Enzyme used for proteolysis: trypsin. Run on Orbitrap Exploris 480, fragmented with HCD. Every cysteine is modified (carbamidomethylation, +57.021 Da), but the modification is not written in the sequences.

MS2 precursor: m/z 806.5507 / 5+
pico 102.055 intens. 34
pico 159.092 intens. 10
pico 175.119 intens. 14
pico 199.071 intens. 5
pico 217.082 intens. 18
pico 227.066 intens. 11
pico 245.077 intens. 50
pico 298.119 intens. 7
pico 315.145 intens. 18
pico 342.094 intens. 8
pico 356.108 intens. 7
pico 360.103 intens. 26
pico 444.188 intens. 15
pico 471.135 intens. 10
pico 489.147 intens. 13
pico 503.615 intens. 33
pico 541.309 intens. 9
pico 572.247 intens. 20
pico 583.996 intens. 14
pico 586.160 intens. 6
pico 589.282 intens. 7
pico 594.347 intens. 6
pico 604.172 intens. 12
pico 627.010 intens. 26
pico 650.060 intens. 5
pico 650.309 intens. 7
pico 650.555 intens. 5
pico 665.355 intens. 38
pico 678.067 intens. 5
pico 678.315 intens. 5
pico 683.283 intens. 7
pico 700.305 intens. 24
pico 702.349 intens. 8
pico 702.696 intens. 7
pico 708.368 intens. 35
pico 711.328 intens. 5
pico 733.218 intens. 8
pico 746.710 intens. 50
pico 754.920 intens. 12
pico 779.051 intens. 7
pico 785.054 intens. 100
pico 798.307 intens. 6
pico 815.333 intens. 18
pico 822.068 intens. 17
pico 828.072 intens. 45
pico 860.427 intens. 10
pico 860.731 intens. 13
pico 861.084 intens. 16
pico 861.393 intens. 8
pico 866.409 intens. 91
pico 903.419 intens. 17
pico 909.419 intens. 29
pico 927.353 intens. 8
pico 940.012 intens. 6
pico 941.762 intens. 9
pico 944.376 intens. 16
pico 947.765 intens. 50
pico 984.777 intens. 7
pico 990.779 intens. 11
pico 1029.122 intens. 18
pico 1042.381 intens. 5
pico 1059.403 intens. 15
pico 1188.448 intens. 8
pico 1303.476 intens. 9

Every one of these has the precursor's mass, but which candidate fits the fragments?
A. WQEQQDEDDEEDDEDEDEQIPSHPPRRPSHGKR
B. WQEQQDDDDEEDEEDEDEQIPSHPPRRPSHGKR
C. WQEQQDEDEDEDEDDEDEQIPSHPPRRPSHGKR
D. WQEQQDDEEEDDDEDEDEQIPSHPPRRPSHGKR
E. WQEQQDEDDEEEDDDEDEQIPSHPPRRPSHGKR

WQEQQDEDEDEDEDDEDEQIPSHPPRRPSHGKR, candidate C. Matched ions (b and y): 24 for A, 16 for B, 27 for C, 22 for D and 24 for E.

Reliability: 99%
What each peak is: imm(E) at 102.055; imm(W) at 159.092; y1 at 175.119; internal DE-CO at 217.082; internal DE-H2O at 227.066; internal DE at 245.077; b2-NH3 at 298.119; b2 at 315.145; internal DED-H2O at 342.094; internal DED at 360.103; b3 at 444.188; internal DEDE at 489.147; y13³⁺ at 503.615; y14³⁺ at 541.309; b4 at 572.247; y15³⁺ at 583.996; y10²⁺ at 594.347; y16³⁺ at 627.010; y17³⁺ at 665.355; b5-NH3 at 683.283; b5 at 700.305; y18³⁺ at 708.368; y19³⁺ at 746.710; y13²⁺ at 754.920; y20³⁺ at 785.054; b6-NH3 at 798.307; b6 at 815.333; y21³⁺ at 828.072; y22³⁺ at 866.409; y23³⁺ at 909.419; b7-NH3 at 927.353; y16²⁺ at 940.012; b7 at 944.376; y24³⁺ at 947.765; y25³⁺ at 990.779; y26³⁺ at 1029.122; b8-NH3 at 1042.381; b8 at 1059.403; b9 at 1188.448; b10 at 1303.476